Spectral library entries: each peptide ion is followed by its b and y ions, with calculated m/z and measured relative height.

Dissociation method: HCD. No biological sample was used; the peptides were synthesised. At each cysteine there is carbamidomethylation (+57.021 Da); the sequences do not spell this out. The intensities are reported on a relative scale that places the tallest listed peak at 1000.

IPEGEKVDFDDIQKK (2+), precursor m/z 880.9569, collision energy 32
m=147.113;h=90(y1) m=211.144;h=90(b2)
m=275.208;h=230(y2) m=340.187;h=70(b3)
m=397.208;h=30(b4) m=403.266;h=110(y3)
m=516.350;h=170(y4) m=526.251;h=90(b5)
m=618.335;h=30(y10++) m=623.285;h=80(b11++)
m=631.377;h=140(y5) m=654.346;h=130(b6)
m=679.827;h=40(b12++) m=711.367;h=110(y12++)
m=743.857;h=30(b13++) m=746.404;h=50(y6)
m=753.414;h=100(b7) m=775.888;h=110(y13++)
m=807.904;h=50(b14++) m=824.415;h=1000(y14++)
m=868.441;h=90(b8) m=893.473;h=120(y7)
m=1008.500;h=190(y8) m=1107.568;h=170(y9)
m=1130.536;h=90(b10) m=1235.663;h=120(y10)
m=1245.563;h=210(b11) m=1358.647;h=100(b12)
m=1364.706;h=30(y11) m=1421.727;h=90(y12)
m=1486.706;h=90(b13) m=1550.770;h=80(y13)
m=1647.822;h=30(y14)

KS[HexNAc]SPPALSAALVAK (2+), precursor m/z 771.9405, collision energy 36
m=147.113;h=360(y1) m=218.150;h=610(y2)
m=317.218;h=270(y3) m=430.302;h=110(y4)
m=470.795;h=150(y10++) m=501.340;h=90(y5)
m=519.321;h=1000(y11++) m=562.837;h=30(y12++)
m=572.377;h=120(y6) m=659.409;h=200(y7)
m=772.493;h=180(y8) m=843.530;h=110(y9)
m=940.583;h=620(y10) m=1037.635;h=1000(y11)
m=1124.667;h=380(y12)

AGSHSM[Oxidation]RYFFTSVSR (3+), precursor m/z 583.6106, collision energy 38
m=129.066;h=235(b2) m=175.119;h=706(y1)
m=216.098;h=88(b3) m=262.151;h=147(y2)
m=353.157;h=147(b4) m=361.219;h=177(y3)
m=372.166;h=118(b7++) m=440.189;h=118(b5)
m=448.251;h=618(y4) m=453.698;h=59(b8++)
m=527.232;h=88(b9++) m=549.299;h=1000(y5)
m=581.804;h=206(y9++) m=655.322;h=59(y10++)
m=696.367;h=765(y6) m=698.838;h=235(y11++)
m=767.367;h=88(y12++) m=843.436;h=353(y7)
m=1006.499;h=353(y8)

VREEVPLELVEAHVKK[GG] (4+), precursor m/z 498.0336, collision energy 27
m=257.635;h=30(b4++) m=307.169;h=20(b5++)
m=313.193;h=30(y4++) m=348.711;h=60(y5++)
m=355.695;h=210(b6++) m=389.251;h=80(y2)
m=412.237;h=20(b7++) m=413.233;h=50(y6++)
m=459.601;h=690(y11+++) m=462.767;h=210(y7++)
m=476.759;h=30(b8++) m=488.319;h=60(y3)
m=514.262;h=580(b4) m=519.309;h=230(y8++)
m=583.830;h=500(y9++) m=613.330;h=1000(b5)
m=625.378;h=90(y4) m=640.372;h=270(y10++)
m=688.898;h=280(y11++) m=696.415;h=90(y5)
m=823.467;h=90(b7) m=825.458;h=150(y6)
m=924.526;h=90(y7) m=952.510;h=50(b8)
m=1037.610;h=40(y8) m=1166.653;h=30(y9)

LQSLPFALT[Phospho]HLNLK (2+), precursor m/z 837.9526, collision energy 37
m=147.113;h=140(y1) m=242.150;h=1000(b2)
m=260.197;h=140(y2) m=329.182;h=860(b3)
m=374.240;h=160(y3) m=617.323;h=110(y10++)
m=624.383;h=260(y5) m=1233.639;h=130(y10)

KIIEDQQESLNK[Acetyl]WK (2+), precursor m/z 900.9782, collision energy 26
m=147.113;h=337(y1) m=333.192;h=855(y2)
m=355.270;h=253(b3) m=484.313;h=277(b4)
m=503.298;h=337(y3) m=599.340;h=398(b5)
m=617.341;h=410(y4) m=734.886;h=807(b12++)
m=780.389;h=349(y12++) m=817.457;h=361(y6)
m=827.925;h=229(b13++) m=855.457;h=229(b7)
m=946.499;h=735(y7) m=1074.558;h=265(y8)
m=1184.616;h=325(b10) m=1202.616;h=289(y9)
m=1298.659;h=277(b11) m=1317.643;h=675(y10)
m=1446.686;h=1000(y11) m=1468.764;h=325(b12)
m=1559.770;h=795(y12)